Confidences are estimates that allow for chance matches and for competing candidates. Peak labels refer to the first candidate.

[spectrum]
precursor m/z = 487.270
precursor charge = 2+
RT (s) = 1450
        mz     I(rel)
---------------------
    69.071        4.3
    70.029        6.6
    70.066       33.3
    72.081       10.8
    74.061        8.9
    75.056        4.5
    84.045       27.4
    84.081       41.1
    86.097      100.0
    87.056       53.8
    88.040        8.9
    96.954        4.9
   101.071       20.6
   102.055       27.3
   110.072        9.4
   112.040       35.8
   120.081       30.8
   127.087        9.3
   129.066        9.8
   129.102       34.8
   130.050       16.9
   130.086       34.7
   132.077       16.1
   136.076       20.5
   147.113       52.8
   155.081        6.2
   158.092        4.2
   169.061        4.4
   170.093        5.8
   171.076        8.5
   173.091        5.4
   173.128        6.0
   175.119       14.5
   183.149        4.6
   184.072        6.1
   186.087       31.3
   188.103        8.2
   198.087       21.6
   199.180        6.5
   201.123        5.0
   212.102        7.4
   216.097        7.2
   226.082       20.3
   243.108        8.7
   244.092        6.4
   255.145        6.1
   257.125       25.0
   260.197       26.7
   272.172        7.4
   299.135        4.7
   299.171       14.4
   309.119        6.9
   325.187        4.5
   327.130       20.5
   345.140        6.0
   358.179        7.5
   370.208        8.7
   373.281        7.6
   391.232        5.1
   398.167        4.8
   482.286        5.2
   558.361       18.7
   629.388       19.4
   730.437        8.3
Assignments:
  147.113 y1
  260.197 y2
  373.281 y3
  558.361 y5
  130.050 b1
  244.092 b2
  345.140 b3
  129.102 y1-H2O
  130.086 y1-NH3
  226.082 b2-H2O
  327.130 b3-H2O
  398.167 b4-H2O
  102.055 a1
  216.097 a2
  257.125 int(AGQ)
  299.171 int(GQI)
  370.208 int(AGQI)
  74.061 imm T
  84.045 imm Q-NH3
  84.081 imm K-NH3
  86.097 imm L/I
  87.056 imm N
  101.071 imm Q
Top candidate: [Acetyl]-SNTAGQIIK
Confidence in the match: almost certain
Modifications: acetylation on the N-terminus; Formula: C41H72N12O15; Theoretical neutral mass: 972.5240 Da; Precursor neutral mass: 972.525 Da

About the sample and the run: The enzyme used for digestion was trypsin. Fragmentation technique: HCD.